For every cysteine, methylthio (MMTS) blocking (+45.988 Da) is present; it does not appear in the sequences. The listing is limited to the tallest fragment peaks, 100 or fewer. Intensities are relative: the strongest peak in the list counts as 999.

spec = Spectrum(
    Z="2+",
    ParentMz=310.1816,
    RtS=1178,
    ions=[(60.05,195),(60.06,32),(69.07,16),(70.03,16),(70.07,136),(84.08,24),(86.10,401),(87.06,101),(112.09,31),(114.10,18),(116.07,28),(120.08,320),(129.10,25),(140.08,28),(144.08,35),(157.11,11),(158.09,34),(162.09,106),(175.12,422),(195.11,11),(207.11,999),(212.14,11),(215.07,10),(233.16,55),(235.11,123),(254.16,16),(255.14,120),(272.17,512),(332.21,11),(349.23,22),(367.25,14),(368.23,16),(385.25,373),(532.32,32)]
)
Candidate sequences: none found

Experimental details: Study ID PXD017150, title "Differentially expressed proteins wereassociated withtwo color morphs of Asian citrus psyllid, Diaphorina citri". The analysed material came from Diaphorina citri. Digestion was done with trypsin. Acquisition instrument: Q Exactive.